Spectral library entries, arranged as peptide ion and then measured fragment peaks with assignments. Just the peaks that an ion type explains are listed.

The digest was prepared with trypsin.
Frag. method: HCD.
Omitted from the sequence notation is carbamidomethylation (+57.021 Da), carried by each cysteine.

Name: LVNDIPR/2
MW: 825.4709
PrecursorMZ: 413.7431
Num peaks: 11
158.092 6 y1-NH3
175.119 22 y1
185.165 79 a2
213.161 17 b2
255.144 19 y2-NH3
272.172 20 y2
385.257 37 y3
500.283 10 y4
597.302 10 y5-NH3
614.326 100 y5
713.394 14 y6
Estimated probability: 0.99

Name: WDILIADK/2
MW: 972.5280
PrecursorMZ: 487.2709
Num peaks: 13
129.102 70 y1-H2O
130.086 34 y1-NH3
147.113 35 y1
159.092 100 imm. W
262.139 26 y2
302.111 22 b2
333.178 53 y3
342.202 23 internal DIL
415.203 16 b3
446.266 17 y4
559.346 25 y5
672.435 27 y6
787.457 38 y7
Estimated probability: 0.99

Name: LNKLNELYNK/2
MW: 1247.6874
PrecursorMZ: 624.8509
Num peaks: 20
130.087 46 y1-NH3
136.076 96 imm. Y
147.113 73 y1
228.135 32 b2
243.145 50 y2-H2O
244.092 38 internal NE
244.129 41 y2-NH3
261.155 100 y2
339.204 29 b3-NH3
357.177 65 internal LNE
424.218 70 y3
469.316 31 b4
568.304 33 y9^2
616.328 40 precursor-NH3^2
666.345 23 y5
712.394 20 b6
763.363 25 y6-NH3
780.387 86 y6
893.461 81 y7
1021.560 43 y8
Estimated probability: 0.99